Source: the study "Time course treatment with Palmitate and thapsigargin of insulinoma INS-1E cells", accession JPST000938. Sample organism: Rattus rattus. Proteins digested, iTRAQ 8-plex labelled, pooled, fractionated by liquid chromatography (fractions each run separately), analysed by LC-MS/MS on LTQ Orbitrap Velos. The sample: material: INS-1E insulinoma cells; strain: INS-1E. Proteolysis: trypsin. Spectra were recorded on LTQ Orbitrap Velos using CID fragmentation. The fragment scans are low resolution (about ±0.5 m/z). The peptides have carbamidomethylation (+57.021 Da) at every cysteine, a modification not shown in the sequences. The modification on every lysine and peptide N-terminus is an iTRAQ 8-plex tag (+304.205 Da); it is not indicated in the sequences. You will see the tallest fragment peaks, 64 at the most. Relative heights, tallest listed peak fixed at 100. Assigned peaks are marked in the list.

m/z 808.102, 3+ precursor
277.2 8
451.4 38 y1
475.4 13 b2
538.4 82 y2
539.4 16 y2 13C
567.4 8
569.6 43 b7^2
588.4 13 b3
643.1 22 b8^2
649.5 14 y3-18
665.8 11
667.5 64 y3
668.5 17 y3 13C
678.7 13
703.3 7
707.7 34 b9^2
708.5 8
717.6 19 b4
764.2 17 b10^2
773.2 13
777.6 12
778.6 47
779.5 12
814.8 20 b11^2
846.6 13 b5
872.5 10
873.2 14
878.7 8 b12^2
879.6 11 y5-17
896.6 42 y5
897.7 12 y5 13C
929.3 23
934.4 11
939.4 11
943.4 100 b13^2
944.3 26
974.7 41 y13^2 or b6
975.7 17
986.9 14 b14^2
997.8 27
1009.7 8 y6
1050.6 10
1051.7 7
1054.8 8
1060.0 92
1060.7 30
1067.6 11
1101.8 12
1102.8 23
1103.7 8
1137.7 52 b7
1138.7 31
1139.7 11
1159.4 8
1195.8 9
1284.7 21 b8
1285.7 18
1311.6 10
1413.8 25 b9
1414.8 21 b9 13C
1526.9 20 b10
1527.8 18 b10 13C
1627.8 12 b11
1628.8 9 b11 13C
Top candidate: GILEEQYFELTQESK
Assignment confidence: 0.99
Alternative assignments: none found
Modifications: only the fixed ones
Elemental formula: C95[13C]14H172N24[15N]2O35
Explained intensity: 60%
From protein: Rho-associated protein kinase 1 (Rock1, Q63644)
Neutral mass: 2421.284 Da
Residues whose order the peaks leave open: G1-I2, Q6-Y7